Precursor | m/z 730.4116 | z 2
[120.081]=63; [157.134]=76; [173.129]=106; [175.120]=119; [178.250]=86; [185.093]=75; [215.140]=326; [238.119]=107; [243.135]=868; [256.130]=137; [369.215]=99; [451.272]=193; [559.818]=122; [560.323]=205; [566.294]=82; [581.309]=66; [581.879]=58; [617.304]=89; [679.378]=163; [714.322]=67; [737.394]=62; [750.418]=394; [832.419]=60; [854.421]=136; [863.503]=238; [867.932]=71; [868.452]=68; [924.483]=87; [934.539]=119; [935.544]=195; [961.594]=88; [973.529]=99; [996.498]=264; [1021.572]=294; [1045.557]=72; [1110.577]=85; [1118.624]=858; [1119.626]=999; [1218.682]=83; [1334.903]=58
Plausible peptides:
* LEVPSALAIDYIR (prob. 99%)
Modifications: none
Chemical formula: C67H110N16O20
Precursor error: +0.3 ppm
Matched intensity: 70%
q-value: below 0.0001
Precursor neutral mass: 1458.809 Da
Peak labels:
175.120: y1
185.093: internal PS
215.140: a2
238.119: internal PSA-H2O
243.135: b2
256.130: internal PSA
369.215: internal PSAL
451.272: y3
559.818: y10++
566.294: y4
679.378: y5
750.418: y6
863.503: y7
934.539: y8
1021.572: y9
1118.624: y10
1119.626: y10 iso1

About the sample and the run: Taxon: Caenorhabditis elegans. Sample conditions: material: whole body; genotype: wild type; treatment: Pseudomonas lurida MYb11; time: 12 h post L4 (young adult); medium: peptone-free medium plates. The digesting enzyme was trypsin. MS instrument: Orbitrap Fusion Lumos | fragmentation: HCD.